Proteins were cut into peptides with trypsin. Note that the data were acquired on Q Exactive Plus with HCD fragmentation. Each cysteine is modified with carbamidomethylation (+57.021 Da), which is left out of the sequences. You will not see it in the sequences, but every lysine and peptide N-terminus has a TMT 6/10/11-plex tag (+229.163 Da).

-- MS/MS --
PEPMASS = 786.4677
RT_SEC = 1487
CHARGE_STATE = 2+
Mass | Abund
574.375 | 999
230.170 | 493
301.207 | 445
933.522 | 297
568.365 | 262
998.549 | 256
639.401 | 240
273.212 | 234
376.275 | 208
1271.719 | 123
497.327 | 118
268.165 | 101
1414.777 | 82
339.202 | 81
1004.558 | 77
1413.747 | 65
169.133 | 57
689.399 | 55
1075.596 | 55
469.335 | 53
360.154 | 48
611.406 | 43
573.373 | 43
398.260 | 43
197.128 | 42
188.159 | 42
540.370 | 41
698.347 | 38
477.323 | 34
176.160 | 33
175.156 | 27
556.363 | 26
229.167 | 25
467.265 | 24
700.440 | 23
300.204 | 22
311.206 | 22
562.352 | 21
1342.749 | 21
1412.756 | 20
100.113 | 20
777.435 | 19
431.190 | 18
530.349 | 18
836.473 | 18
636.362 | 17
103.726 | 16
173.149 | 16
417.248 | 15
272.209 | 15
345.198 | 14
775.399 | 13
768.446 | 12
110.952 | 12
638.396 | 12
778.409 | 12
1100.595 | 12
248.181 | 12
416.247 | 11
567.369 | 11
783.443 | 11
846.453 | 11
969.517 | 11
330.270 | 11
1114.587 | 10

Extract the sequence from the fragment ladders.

For the precursor at m/z 786.4677 in charge state 2+, the neutral mass is 1570.921 Da.

y ladder from the C-terminus, baseline water + proton = 19.018:
y1 376.275: +357.257 = K(+229.16)
y2 477.323: +101.048 = T
y3 574.375: +97.052 = P
y4 689.399: +115.024 = D
y5 836.473: +147.074 = F
y6 933.522: +97.049 = P
y7 1004.558: +71.036 = A
y8 1075.596: +71.038 = A
y10 1271.719: +196.123 = a gap that fits P + V (order open)
Taking the last y ion from MH+ leaves 300.21 = A with the terminal +229.16

Starting from a proton (1.007), the b series reads from the N-terminus:
b1 301.207: +300.200 = A with the terminal +229.16
b2 398.260: +97.053 = P
b3 497.327: +99.067 = V
b4 568.365: +71.038 = A
b5 639.401: +71.036 = A
b 998.549: +359.148 = a stretch of undetermined residues
Step from the last b ion to MH+ less water: 555.37 = a stretch of undetermined residues

Match = APVAAPFDPTK, mass (calc.) = 1570.912 Da.

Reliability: 90%
Peak assignments:
mz,ion
169.133,int PV-CO
197.128,int PV
230.170,cleaved tag
268.165,int PVA
273.212,a1
301.207,b1
339.202,int PVAA
360.154,int PFD
376.275,y1
398.260,b2
431.190,int APFD
467.265,y6²⁺
469.335,a3
477.323,y2
497.327,b3
540.370,a4
556.363,y3-H2O
568.365,b4
574.375,y3
611.406,a5
636.362,y10²⁺
639.401,b5
689.399,y4
836.473,y5
933.522,y6
998.549,b8
1004.558,y7
1075.596,y8
1271.719,y10